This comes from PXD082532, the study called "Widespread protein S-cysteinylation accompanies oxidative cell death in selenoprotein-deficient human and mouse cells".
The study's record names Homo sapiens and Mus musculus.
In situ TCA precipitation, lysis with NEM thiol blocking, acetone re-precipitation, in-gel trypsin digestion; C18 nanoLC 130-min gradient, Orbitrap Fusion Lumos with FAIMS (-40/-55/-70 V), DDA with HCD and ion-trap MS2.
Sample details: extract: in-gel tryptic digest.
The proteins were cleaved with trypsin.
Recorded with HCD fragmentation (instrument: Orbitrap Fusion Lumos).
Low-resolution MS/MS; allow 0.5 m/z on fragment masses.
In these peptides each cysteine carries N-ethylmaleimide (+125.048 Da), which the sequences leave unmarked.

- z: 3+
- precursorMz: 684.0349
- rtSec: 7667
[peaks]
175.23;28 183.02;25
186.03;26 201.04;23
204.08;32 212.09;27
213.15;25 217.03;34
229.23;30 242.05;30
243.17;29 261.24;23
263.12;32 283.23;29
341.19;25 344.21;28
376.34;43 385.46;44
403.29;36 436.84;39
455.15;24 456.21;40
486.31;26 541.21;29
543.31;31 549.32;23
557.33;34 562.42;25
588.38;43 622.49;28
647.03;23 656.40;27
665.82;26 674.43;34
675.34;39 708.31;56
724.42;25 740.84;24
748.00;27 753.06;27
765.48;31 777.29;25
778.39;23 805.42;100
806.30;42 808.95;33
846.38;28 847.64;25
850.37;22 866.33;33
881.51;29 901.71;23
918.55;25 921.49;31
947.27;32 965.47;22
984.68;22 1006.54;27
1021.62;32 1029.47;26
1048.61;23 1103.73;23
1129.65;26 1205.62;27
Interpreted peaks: 204.08: y(2) +GK, 708.31: y(6), 805.42: y(7) +P, 918.55: y(8) +L, 1129.65: y(10) +PN, 753.06: y(13)^2+ +LDF, 921.49: b(7), 866.33: b(14)^2+, 186.03: y(2)-18, 403.29: a(3), 806.30: y(7) M+1
Putative IDs:
1. [+42.0106]-FKLDLDFPNLPYLLDGK	70%
2. FK[+42.0106]LDLDFPNLPYLLDGK	10%
Same sequence; the site is what is uncertain.
Measured neutral mass: 2049.083 Da